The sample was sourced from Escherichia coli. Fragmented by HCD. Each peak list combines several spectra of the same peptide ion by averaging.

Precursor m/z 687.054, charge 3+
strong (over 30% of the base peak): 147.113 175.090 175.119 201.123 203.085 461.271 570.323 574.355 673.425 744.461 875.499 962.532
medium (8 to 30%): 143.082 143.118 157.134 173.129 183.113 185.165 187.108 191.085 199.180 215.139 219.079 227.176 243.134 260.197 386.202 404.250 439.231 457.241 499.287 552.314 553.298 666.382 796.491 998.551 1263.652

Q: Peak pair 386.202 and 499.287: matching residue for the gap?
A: The gap comes to 113.085. The residue that fits is leucine or isoleucine (L/I), residue mass 113.084.

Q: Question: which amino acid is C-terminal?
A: K, that is, lysine.

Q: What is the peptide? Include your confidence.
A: {"LSANLALLSDVSMAVLGGSLK": "99%"}

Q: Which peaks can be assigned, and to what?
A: [(147.11, "y1+"), (260.20, "y2+"), (404.25, "y4+"), (461.27, "y5+"), (574.36, "y6+"), (673.43, "y7+"), (744.46, "y8+"), (875.50, "y9+"), (962.53, "y10+"), (1263.65, "y13+"), (201.12, "b2+"), (386.20, "b4+"), (499.29, "b5+"), (570.32, "b6+"), (796.49, "b8+"), (998.55, "b10+"), (183.11, "b2-H2O+"), (552.31, "b6-H2O+"), (553.30, "b6-NH3+"), (666.38, "b7-NH3+"), (173.13, "a2+"), (175.09, "MA-CO internal"), (187.11, "VS internal"), (191.09, "SM-CO internal"), (199.18, "LL-CO internal"), (203.09, "MA internal"), (219.08, "SM internal"), (227.18, "LL internal")]

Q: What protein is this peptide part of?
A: Acyl-coenzyme A dehydrogenase (fadE, Q47146), residues 582 to 602.

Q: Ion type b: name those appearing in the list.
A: b2, b4, b5, b6, b8 and b10.

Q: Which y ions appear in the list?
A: y1, y2, y4, y5, y6, y7, y8, y9, y10 and y13.

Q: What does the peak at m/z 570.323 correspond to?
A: m/z 570.323 = b6+; the first 6 residues (LSANLA), charge 1+.